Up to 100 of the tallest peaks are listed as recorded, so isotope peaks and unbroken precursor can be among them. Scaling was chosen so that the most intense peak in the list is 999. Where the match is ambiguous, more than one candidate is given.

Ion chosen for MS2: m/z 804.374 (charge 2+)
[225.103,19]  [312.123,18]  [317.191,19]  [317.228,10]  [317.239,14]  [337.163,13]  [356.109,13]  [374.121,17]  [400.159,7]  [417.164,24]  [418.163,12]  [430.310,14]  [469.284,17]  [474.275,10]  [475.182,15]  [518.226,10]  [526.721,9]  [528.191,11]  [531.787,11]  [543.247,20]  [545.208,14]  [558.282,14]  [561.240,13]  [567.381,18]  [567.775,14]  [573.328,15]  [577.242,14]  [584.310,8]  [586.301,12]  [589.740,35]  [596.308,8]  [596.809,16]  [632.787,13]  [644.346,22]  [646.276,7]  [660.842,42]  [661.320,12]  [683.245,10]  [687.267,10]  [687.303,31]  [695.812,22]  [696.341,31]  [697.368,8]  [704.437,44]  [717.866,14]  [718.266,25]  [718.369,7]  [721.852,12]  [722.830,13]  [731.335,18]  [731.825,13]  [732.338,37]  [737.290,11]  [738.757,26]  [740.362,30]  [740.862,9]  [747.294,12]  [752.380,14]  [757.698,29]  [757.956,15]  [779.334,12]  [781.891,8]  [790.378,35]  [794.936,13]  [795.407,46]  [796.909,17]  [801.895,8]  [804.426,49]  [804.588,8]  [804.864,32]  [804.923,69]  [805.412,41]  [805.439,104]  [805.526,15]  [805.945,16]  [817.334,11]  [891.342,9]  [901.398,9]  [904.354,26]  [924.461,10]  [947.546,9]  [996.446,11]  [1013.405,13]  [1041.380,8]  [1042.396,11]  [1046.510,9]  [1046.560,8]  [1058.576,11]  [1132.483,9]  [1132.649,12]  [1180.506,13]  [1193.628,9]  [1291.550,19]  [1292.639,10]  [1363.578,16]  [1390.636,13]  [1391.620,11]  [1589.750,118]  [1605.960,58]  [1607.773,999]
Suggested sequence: ESAEEDGWHHLVAK, probable
Monoisotopic mass: 1606.7376 Da | Neutral mass: 1606.733 Da
Peak assignments: 317.228 (y3), 417.164 (b4), 418.163 (b4 isotope), 430.310 (y4), 474.275 (y8(2+)), 531.787 (y9(2+)), 589.740 (b10(2+)), 596.308 (y10(2+)), 646.276 (b11(2+)), 660.842 (y11(2+)), 695.812 (b12(2+)), 696.341 (y12(2+)), 704.437 (y6), 718.266 (b7), 731.335 (b13(2+)), 904.354 (b8), 947.546 (y8), 1291.550 (b11), 1390.636 (b12), 1607.773 (prec)

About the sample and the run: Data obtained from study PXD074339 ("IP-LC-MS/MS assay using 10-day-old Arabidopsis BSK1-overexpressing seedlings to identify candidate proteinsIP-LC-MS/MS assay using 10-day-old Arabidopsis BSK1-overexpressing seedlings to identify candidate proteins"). Derived from Arabidopsis thaliana. Cleaved with trypsin. Precursors were fragmented using CID; instrument: timsTOF Pro.